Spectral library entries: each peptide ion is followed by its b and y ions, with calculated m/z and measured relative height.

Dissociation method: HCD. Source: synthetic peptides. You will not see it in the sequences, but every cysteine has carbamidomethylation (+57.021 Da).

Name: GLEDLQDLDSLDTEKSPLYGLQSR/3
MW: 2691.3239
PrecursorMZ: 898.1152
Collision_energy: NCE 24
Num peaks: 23
171.113 424 b2
175.119 87 y1
300.155 160 b3
415.182 390 b4
467.261 68 y8++
528.266 328 b5
560.315 188 y5
574.825 67 y10++
656.325 96 b6
689.870 92 y12++
723.378 94 y6
747.383 128 y13++
847.441 227 y15++
884.436 161 b8
904.955 464 y16++
933.515 280 y8
961.497 242 y17++
1019.010 999 y18++
1020.547 213 y9
1083.040 813 y19++
1139.582 284 y20++
1197.095 530 y21++
1261.616 298 y22++

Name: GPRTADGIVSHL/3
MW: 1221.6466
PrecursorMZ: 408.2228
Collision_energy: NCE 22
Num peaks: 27
132.102 23 y1
155.081 4 b2
228.134 132 y4++
242.137 10 b5++
269.161 131 y2
284.676 45 y5++
299.651 68 b6++
311.183 8 b3
313.187 12 y6++
328.162 58 b7++
356.193 251 y3
370.701 424 y7++
384.704 56 b8++
412.230 11 b4
434.238 4 b9++
455.261 999 y4
483.267 71 b5
534.793 17 y10++
546.283 9 b11++
568.345 49 y5
583.320 3 y11++
598.294 125 b6
625.367 69 y6
655.316 605 b7
740.394 35 y7
768.400 125 b8
954.500 2 b10

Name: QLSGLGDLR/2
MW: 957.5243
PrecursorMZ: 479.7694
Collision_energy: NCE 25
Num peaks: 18
175.119 44 y1
242.150 217 b2
287.171 58 y5++
288.203 815 y2
315.682 15 y6++
329.182 35 b3
359.198 180 y7++
386.203 16 b4
403.230 68 y3
415.740 12 y8++
460.251 999 y4
499.287 13 b5
556.309 3 b6
573.336 160 y5
630.357 272 y6
671.336 17 b7
717.389 798 y7
830.473 49 y8

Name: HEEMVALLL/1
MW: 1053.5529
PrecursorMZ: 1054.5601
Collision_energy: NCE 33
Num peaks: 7
267.109 462 b2
396.151 395 b3
527.192 564 b4
626.260 632 b5
697.297 999 b6
810.381 697 b7
923.466 316 b8

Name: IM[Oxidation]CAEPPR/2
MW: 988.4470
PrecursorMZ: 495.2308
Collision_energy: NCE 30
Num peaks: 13
175.119 42 y1
261.127 184 b2
272.172 24 y2
365.171 30 y6++
369.224 515 y3
421.157 62 b3
438.689 269 y7++
492.194 27 b4
498.267 136 y4
569.304 256 y5
621.237 27 b5
729.335 999 y6
876.370 96 y7

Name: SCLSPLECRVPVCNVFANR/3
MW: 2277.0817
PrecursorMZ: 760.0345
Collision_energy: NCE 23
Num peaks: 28
175.119 6 y1
248.070 26 b2
289.162 2 y2
360.199 3 y3
361.154 16 b3
448.186 99 b4
507.267 19 y4
538.769 24 y9++
545.239 8 b5
552.252 5 b9++
588.303 3 y10++
601.786 19 b10++
606.336 3 y5
658.323 7 b6
666.354 12 y11++
699.847 10 b12++
720.379 10 y6
746.369 61 y12++
787.365 8 b7
810.890 56 y13++
867.432 41 y14++
880.409 14 y7
886.418 8 b15++
915.959 999 y15++
959.475 40 y16++
1016.017 26 y17++
1076.531 26 y9
1202.566 8 b10

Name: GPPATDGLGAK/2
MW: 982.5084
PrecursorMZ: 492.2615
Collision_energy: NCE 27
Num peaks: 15
147.113 106 y1
155.081 347 b2
252.134 47 b3
275.171 9 y3
323.171 31 b4
415.224 74 y9++
424.219 12 b5
445.277 59 y5
463.751 69 y10++
560.304 65 y6
661.352 114 y7
709.352 9 b8
732.389 118 y8
829.441 999 y9
837.410 14 b10

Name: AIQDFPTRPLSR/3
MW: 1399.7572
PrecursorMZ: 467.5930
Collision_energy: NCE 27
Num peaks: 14
175.119 14 y1
185.128 75 b2
262.151 3 y2
313.187 11 b3
314.698 4 y5++
365.222 8 y6++
413.748 93 y7++
428.214 4 b4
472.288 17 y4
487.283 272 y8++
544.796 260 y9++
608.825 999 y10++
613.830 4 b11++
665.367 17 y11++

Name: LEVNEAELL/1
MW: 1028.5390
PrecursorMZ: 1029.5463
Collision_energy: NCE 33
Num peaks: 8
132.102 29 y1
243.134 999 b2
245.186 97 y2
342.202 231 b3
456.245 150 b4
585.288 251 b5
656.325 169 b6
785.368 110 b7

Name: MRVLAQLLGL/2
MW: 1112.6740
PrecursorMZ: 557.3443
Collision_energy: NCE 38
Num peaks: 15
132.102 165 y1
189.123 228 y2
286.173 35 b5++
288.149 33 b2
302.207 33 y3
350.202 53 b6++
387.217 19 b3
406.744 19 b7++
500.301 78 b4
543.350 39 y5
571.338 217 b5
699.397 999 b6
812.481 685 b7
925.565 128 b8
982.587 107 b9

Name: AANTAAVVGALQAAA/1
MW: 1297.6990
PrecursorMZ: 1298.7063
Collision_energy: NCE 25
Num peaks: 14
358.172 85 b4
429.209 104 b5
500.246 272 b6
599.315 467 b7
601.330 135 y7
698.383 522 b8
700.399 356 y8
755.405 425 b9
799.467 82 y9
826.442 999 b10
939.526 669 b11
1067.584 393 b12
1138.621 729 b13
1209.659 332 b14

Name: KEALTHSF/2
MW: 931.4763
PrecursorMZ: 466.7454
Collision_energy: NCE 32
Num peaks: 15
166.086 511 y1
253.118 912 y2
258.145 188 b2
329.182 92 b3
340.690 683 b6++
384.206 553 b7++
390.177 999 y3
442.266 96 b4
491.225 534 y4
543.314 412 b5
604.309 245 y5
675.346 994 y6
680.373 442 b6
767.405 34 b7
804.389 901 y7

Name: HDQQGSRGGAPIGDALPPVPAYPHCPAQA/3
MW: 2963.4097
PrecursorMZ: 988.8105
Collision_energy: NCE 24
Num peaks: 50
218.114 11 y2
253.093 34 b2
289.151 4 y3
381.152 7 b3
386.203 76 y4
497.726 13 b10++
509.210 8 b4
546.234 31 y5
556.253 13 y10++
602.794 47 b12++
631.305 13 b13++
654.314 6 y12++
683.293 7 y6
688.819 127 b14++
702.840 999 y13++
724.337 397 b15++
759.382 10 y14++
780.346 79 y7
780.879 983 b16++
809.365 5 b7
829.406 118 b17++
877.932 12 b18++
923.408 5 b9
927.466 127 b19++
943.409 16 y8
985.993 7 y19++
994.445 27 b10
1011.511 7 b21++
1014.446 3 y9
1093.043 26 b22++
1111.499 156 y10
1200.100 2 y24++
1204.582 5 b12
1210.099 12 b24++
1210.567 19 y11
1228.611 4 y25++
1261.603 3 b13
1290.114 18 b25++
1292.640 4 y26++
1307.620 85 y12
1356.669 11 y27++
1374.159 3 b27++
1376.630 14 b14
1404.673 365 y13
1414.183 5 y28++
1447.667 21 b15
1517.757 9 y14
1560.751 303 b16
1588.794 8 y15
1853.925 4 b19